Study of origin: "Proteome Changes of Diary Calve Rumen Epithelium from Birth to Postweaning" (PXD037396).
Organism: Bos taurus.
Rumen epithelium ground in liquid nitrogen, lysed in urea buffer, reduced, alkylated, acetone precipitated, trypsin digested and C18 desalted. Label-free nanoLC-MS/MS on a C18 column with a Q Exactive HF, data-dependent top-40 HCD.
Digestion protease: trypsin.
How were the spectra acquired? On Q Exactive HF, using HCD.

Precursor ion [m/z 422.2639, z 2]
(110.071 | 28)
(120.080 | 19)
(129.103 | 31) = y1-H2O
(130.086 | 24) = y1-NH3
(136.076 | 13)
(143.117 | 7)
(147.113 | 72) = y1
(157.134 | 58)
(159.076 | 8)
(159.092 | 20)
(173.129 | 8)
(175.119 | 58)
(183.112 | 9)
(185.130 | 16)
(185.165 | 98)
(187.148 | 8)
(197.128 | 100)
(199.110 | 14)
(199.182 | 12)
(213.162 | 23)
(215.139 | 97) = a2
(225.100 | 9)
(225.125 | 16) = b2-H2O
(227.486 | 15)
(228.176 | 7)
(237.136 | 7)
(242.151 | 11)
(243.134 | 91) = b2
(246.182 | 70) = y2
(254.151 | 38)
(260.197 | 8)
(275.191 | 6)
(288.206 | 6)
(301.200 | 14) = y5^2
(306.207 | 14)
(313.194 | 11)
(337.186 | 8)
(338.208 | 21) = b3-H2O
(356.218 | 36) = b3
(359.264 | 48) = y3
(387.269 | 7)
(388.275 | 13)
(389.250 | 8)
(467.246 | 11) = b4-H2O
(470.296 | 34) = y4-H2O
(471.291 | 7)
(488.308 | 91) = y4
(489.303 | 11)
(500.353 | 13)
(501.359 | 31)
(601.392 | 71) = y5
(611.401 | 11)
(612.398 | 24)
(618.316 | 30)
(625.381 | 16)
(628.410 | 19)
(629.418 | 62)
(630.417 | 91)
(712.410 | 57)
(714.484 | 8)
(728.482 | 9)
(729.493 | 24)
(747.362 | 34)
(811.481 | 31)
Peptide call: ELLEIVK, 90%
Error: +2.3 ppm | Explained intensity: 39%